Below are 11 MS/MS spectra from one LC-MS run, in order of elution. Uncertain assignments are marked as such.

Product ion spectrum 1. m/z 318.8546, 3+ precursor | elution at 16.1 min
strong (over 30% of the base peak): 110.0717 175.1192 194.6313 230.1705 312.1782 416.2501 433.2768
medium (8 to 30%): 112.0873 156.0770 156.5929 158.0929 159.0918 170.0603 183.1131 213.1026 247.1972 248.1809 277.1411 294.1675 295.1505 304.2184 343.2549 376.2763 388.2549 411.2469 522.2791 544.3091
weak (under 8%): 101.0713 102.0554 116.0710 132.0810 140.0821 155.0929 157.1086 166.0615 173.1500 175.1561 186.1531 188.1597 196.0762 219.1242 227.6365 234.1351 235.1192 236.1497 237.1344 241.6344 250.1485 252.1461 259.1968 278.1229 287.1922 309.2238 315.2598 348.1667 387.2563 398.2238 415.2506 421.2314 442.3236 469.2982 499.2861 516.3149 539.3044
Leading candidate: [+229.1629]-ANIGGHR picked at isotope +1
Confidence in the match: 75%
Competing matches: none of these (prob. 25%)
Assigned peaks: immonium H 110.0717 | immonium R-NH3 112.0873 | y2^2+ 156.5929 | y1-H2O 157.1086 | y1-NH3 158.0929 | y1 175.1192 | cleaved tag 230.1705 | y2-H2O 294.1675 | y2-NH3 295.1505 | y2 312.1782 | a2 387.2563 | b2-NH3 398.2238 | b2 415.2506 | y5-NH3 522.2791 | y5 539.3044

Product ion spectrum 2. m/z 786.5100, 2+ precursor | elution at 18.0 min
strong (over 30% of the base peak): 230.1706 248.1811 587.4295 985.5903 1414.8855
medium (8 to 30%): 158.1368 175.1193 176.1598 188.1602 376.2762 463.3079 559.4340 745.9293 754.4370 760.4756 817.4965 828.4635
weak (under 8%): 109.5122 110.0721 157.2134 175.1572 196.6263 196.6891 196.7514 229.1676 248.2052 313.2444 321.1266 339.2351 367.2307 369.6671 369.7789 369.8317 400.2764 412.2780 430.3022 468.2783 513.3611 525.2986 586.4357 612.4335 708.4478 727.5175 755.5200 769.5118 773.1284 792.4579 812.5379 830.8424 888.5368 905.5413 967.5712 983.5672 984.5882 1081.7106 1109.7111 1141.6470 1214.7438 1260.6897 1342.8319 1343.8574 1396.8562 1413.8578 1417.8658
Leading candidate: [+229.1629]-K[+229.1629]PAGPSISK[+229.1629]
Confidence in the match: 99%
Assigned peaks: cleaved tag 230.1706 | y1 376.2762 | y2 463.3079 | a1 559.4340 | b1 587.4295 | a3 727.5175 | b3 755.5200 | y5 760.4756 | b4 812.5379 | y6 817.4965 | y7 888.5368 | y8-H2O 967.5712 | y8 985.5903 | a7 1081.7106 | b7 1109.7111

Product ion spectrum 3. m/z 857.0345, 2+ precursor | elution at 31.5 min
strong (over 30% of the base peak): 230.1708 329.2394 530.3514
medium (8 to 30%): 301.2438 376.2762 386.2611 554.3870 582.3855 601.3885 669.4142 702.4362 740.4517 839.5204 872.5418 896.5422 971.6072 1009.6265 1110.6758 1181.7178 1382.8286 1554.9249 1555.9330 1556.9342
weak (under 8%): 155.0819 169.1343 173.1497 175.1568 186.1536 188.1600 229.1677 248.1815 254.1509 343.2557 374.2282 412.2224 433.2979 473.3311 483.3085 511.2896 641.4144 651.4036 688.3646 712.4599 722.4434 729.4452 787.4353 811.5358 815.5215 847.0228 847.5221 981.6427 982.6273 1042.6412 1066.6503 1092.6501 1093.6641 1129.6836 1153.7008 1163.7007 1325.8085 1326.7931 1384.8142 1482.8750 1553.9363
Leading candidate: [+229.1629]-VGPVSAVGLTAPGK[+229.1629] picked at isotope +2
Confidence in the match: 99%
Assigned peaks: int GP 155.0819 | cleaved tag 230.1708 | int GPV 254.1509 | a1 301.2438 | b1 329.2394 | y1 376.2762 | b2 386.2611 | y2 433.2979 | int PVSAVG 511.2896 | y3 530.3514 | a4 554.3870 | b4 582.3855 | y4 601.3885 | b5-H2O 651.4036 | b5 669.4142 | y5 702.4362 | a6 712.4599 | b6-H2O 722.4434 | b6 740.4517 | y6 815.5215 | b7 839.5204 | precursor-H2O^2+ 847.0228 | precursor-NH3^2+ 847.5221 | y7 872.5418 | b8 896.5422 | y8 971.6072 | b9 1009.6265 | y9 1042.6412 | b10 1110.6758 | y10 1129.6836 | b11-H2O 1163.7007 | b11 1181.7178 | y12 1325.8085 | y13 1382.8286

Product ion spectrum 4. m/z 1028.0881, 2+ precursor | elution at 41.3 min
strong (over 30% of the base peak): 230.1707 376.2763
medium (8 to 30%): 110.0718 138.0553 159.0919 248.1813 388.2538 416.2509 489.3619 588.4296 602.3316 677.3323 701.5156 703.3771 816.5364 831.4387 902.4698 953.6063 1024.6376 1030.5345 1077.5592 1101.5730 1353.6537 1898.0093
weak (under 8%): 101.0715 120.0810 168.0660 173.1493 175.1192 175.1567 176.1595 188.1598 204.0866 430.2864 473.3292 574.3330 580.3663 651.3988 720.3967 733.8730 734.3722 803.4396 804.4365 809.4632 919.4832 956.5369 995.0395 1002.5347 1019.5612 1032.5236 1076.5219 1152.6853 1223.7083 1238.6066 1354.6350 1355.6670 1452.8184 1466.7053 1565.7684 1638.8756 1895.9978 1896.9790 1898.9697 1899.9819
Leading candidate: [+229.1629]-WWTQAQAHDLVIK[+229.1629] picked at isotope +1
Confidence in the match: 99%
Assigned peaks: immonium Q 101.0715 | immonium H 110.0718 | immonium W 159.0919 | cleaved tag 230.1707 | y1 376.2763 | a1 388.2538 | b1 416.2509 | y2 489.3619 | a2 574.3330 | y3 588.4296 | b2 602.3316 | b9^2+ 677.3323 | y4 701.5156 | b3 703.3771 | b10^2+ 733.8730 | b10^2+ iso1 734.3722 | a4 803.4396 | a4 iso1 804.4365 | y5 816.5364 | b4 831.4387 | b5 902.4698 | y6 953.6063 | a6 1002.5347 | y7 1024.6376 | b6 1030.5345 | b7 1101.5730 | y8 1152.6853 | b9 1353.6537

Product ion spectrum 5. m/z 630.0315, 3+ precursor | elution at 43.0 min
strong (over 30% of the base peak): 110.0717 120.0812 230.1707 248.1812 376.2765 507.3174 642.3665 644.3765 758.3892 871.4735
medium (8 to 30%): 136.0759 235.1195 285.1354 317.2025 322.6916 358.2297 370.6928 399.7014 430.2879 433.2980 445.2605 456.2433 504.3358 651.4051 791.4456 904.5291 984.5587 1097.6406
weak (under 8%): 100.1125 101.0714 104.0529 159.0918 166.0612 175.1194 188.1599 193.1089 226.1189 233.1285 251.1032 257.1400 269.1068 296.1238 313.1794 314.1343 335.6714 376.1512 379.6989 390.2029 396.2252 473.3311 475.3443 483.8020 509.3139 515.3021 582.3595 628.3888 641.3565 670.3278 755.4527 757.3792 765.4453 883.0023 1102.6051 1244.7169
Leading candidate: [+229.1629]-QSPTDILLFHMK[+229.1629]
Confidence in the match: 99%
Assigned peaks: immonium Q 101.0714 | immonium M 104.0529 | immonium H 110.0717 | immonium F 120.0812 | cleaved tag 230.1707 | int FH-CO 257.1400 | int HM 269.1068 | int FH 285.1354 | int PTD-H2O 296.1238 | int PTD 314.1343 | y3^2+ 322.6916 | b1 358.2297 | y1 376.2765 | y4^2+ 396.2252 | b2 445.2605 | y2 507.3174 | y6^2+ 509.3139 | y3 644.3765 | b5 758.3892 | y4 791.4456 | b6 871.4735 | y5 904.5291 | b7 984.5587 | b8 1097.6406 | b9 1244.7169

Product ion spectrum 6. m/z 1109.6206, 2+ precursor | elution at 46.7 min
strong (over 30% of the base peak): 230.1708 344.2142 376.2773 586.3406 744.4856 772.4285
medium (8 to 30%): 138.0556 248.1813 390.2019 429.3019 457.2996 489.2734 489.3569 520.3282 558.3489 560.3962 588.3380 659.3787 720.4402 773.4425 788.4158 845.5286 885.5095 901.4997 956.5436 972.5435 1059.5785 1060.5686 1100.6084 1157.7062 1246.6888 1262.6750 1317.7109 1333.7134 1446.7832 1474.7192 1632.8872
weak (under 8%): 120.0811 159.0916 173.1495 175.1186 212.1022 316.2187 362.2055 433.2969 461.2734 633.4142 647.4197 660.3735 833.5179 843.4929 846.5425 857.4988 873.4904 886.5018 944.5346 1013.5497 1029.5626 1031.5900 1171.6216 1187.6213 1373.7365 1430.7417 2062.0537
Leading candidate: [+229.1629]-NLEW[+15.9949]IAGGTWTPSALK[+229.1629]
Confidence in the match: 55%
Competing matches: [+229.1629]-NLEWIAGGTW[+15.9949]TPSALK[+229.1629] (prob. 15%); none of these (prob. 30%)
The doubt is over which residue is modified.
Assigned peaks (top candidate): immonium W 159.0916 | cleaved tag 230.1708 | a1 316.2187 | b1 344.2142 | y1 376.2773 | a2 429.3019 | b2 457.2996 | y2 489.3569 | a3 558.3489 | y3 560.3962 | b3 586.3406 | y4 647.4197 | y11^2+ 659.3787 | y5 744.4856 | b4 788.4158 | y6 845.5286 | b5 901.4997 | b6 972.5435 | b7 1029.5626 | y7 1031.5900 | precursor-H2O^2+ 1100.6084 | b9 1187.6213 | y10 1246.6888 | y11 1317.7109 | y13 1632.8872

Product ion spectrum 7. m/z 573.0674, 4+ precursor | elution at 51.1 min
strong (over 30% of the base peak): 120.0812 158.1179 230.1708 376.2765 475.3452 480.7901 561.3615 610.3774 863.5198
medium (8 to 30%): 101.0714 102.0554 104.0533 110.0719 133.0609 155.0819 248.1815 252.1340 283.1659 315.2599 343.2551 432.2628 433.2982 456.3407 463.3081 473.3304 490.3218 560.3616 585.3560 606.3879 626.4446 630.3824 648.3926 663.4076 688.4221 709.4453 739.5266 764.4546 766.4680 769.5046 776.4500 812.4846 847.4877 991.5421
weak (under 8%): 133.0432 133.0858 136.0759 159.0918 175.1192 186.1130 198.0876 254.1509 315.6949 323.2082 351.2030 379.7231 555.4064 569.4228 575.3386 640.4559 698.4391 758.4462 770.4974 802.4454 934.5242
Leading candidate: [+229.1629]-IFASQASGFSDALTGMVK[+229.1629] picked at isotope +1
Confidence in the match: 99%
Assigned peaks: immonium Q 101.0714 | immonium M 104.0533 | immonium F 120.0812 | cleaved tag 230.1708 | a1 315.2599 | b1 343.2551 | y1 376.2765 | y2 475.3452 | b2 490.3218 | b3 561.3615 | y3 606.3879 | b4-H2O 630.3824 | b4 648.3926 | y4 663.4076 | b5-H2O 758.4462 | y5 764.4546 | b5 776.4500 | b6 847.4877 | b7 934.5242 | b8 991.5421

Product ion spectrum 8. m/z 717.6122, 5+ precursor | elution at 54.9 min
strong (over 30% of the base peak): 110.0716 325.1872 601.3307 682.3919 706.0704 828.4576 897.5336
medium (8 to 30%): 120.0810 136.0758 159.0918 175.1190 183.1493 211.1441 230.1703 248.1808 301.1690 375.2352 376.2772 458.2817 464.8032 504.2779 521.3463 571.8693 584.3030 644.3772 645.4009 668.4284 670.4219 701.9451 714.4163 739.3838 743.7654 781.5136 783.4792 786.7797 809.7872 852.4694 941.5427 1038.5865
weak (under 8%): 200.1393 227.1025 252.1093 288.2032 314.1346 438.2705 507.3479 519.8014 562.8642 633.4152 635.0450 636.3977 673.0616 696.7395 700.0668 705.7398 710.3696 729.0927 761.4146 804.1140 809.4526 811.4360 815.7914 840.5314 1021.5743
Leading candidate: [+229.1629]-K[+229.1629]LNNLTFLYLDHNALESVPLNLPESLR picked at isotope +2
Confidence in the match: 95%
Assigned peaks: immonium H 110.0716 | immonium F 120.0810 | immonium Y 136.0758 | y1 175.1190 | int PL-CO 183.1493 | int PL 211.1441 | int PE 227.1025 | cleaved tag 230.1703 | int HN 252.1093 | y2 288.2032 | y5^2+ 301.1690 | int PES 314.1346 | int PLN 325.1872 | y3 375.2352 | int PLNL 438.2705 | b4^2+ 464.8032 | y4 504.2779 | y9^2+ 519.8014 | b5^2+ 521.3463 | b6-H2O^2+ 562.8642 | b6^2+ 571.8693 | y5-NH3 584.3030 | y5 601.3307 | b7-H2O^2+ 636.3977 | b12^3+ 644.3772 | b7^2+ 645.4009 | b13^3+ 682.3919 | b8^2+ 701.9451 | b14^3+ 706.0704 | y6 714.4163 | b15^3+ 743.7654 | b9^2+ 783.4792 | b16^3+ 786.7797 | y7-NH3 811.4360 | b17^3+ 815.7914 | y7 828.4576 | b11^2+ 897.5336 | y8 941.5427 | y9-NH3 1021.5743 | y9 1038.5865

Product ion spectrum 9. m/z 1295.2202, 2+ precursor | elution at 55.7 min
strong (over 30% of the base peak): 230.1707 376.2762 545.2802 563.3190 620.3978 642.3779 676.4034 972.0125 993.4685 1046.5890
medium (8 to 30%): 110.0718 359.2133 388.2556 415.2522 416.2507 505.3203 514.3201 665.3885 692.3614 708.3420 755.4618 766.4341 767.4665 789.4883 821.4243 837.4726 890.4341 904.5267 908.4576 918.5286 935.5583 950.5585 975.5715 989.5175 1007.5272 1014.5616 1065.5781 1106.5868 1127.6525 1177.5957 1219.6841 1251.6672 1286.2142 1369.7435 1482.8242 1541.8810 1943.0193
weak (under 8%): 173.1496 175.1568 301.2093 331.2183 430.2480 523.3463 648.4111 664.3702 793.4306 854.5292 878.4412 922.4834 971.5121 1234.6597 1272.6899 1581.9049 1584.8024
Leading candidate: [+229.1629]-WFLLEQPEIQVAHFPFK[+229.1629] picked at isotope +2
Confidence in the match: 65%
Competing matches: [+229.1629]-WFLLEQPEIQ[+0.9840]VAHFPFK[+229.1629] picked at isotope +1 (prob. 25%)
The 1 Da shift has two readings: isotope or deamidation.
Assigned peaks (top candidate): immonium H 110.0718 | cleaved tag 230.1707 | y1 376.2762 | a1 388.2556 | b1 416.2507 | y2 523.3463 | b2 563.3190 | y3 620.3978 | a3 648.4111 | b3 676.4034 | y4 767.4665 | b4 789.4883 | y5 904.5267 | b5 918.5286 | y6 975.5715 | b6 1046.5890 | b16^2+ 1106.5868 | b8 1272.6899 | y11 1541.8810

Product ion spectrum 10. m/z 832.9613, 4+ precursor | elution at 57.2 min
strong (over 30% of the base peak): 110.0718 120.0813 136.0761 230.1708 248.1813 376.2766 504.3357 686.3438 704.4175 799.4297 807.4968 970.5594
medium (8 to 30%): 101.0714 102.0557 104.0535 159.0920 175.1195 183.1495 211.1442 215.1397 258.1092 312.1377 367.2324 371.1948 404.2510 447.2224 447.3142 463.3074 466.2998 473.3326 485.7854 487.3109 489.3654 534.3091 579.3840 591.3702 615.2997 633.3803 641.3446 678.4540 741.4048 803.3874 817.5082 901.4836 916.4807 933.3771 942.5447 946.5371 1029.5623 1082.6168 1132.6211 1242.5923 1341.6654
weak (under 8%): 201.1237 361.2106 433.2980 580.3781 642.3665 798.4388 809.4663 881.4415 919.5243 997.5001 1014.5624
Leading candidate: [+229.1629]-HVLVEYPMTLSLAAAQELWELAEQK[+229.1629] picked at isotope +1
Confidence in the match: 98%
Assigned peaks: immonium Q 101.0714 | immonium E 102.0557 | immonium M 104.0535 | immonium H 110.0718 | immonium Y 136.0761 | immonium W 159.0920 | int LS 201.1237 | int TL 215.1397 | cleaved tag 230.1708 | int QE 258.1092 | b1 367.2324 | int QEL 371.1948 | y1 376.2766 | b5^2+ 404.2510 | b2 466.2998 | b6^2+ 485.7854 | y2-NH3 487.3109 | y2 504.3357 | b7^2+ 534.3091 | b3 579.3840 | y3 633.3803 | b9-H2O^2+ 641.3446 | b4 678.4540 | y4 704.4175 | b11-H2O^2+ 741.4048 | b5 807.4968 | y5 817.5082 | y6 946.5371 | b6 970.5594 | y7 1132.6211

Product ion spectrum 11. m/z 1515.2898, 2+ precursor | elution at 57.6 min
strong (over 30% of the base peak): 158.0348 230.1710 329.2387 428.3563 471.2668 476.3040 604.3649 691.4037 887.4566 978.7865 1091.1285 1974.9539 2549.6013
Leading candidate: [+229.1629]-VFQSSANYAENFIQSIISTVEPAQR picked at isotope +1
Confidence in the match: 90%
Assigned peaks: cleaved tag 230.1710 | b1 329.2387 | y4 471.2668 | b2 476.3040 | b3 604.3649 | b4 691.4037 | y8 887.4566

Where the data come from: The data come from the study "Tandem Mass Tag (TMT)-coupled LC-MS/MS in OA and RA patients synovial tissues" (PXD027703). Source organism: Homo sapiens. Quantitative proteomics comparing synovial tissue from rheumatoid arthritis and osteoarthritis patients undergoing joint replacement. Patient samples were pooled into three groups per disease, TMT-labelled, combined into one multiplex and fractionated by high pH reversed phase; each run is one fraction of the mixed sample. Conditions of this sample: run type: fraction series; material: synovial tissue; mixed groups: rheumatoid arthritis pools and osteoarthritis pools; extract: high pH reversed-phase peptide fraction. Protein digestion was performed with trypsin. Measured on Q Exactive (HCD).